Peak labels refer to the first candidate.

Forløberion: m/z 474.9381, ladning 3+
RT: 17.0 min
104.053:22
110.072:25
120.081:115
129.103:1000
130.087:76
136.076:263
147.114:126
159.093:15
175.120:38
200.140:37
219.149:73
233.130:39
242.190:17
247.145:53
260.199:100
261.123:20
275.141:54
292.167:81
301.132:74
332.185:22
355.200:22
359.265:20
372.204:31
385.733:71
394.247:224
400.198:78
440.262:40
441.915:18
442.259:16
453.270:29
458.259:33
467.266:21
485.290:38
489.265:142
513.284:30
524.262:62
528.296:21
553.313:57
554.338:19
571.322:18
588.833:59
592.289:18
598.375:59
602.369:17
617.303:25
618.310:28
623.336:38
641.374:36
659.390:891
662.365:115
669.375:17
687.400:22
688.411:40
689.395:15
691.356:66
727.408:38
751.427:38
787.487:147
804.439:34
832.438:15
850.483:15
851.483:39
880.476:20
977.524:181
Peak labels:
120.081  imm(F)
136.076  imm(Y)
159.093  imm(W)
175.120  y1
219.149  a2
247.145  b2
355.200  KPE internal
441.915  y10³⁺
489.265  y7²⁺
524.262  y3
553.313  y8²⁺
588.833  y9²⁺
623.336  y4
662.365  y10²⁺
751.427  y5
880.476  y6
977.524  y7
Shortlist:
#1 VFAKPEKVYWR (0.99)
Modifications: none | Molecular formula: C70H103N17O15 | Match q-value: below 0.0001 | Protein match: Ferritin- like diiron domain protein (DEACI_0923, A0A8S0WWG6) | Position in protein: 133-143 | Taxon: Acididesulfobacillus acetoxydans | Residues whose order the peaks leave open: Y9-W10
Likely co-fragmented peptide: YKGGWVLK [z=2] - y1 147.114, y2 260.199, b2 292.167, y3 359.265, b5 592.289, y5 602.369, y6 659.390, b6 691.356, y7 787.487, b7 804.439

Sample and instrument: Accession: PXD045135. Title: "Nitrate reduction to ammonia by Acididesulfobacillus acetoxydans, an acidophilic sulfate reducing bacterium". Sample species: Acididesulfobacillus acetoxydans. Experimental condition: strain: DSM 29876; material: cells; medium: anoxic basal medium with glycerol and yeast extract; time: mid-exponential phase; treatment: nitrate as electron acceptor (20 mM nitrate). The protease used was trypsin. Instrument: Orbitrap Exploris 480 (fragmentation by HCD).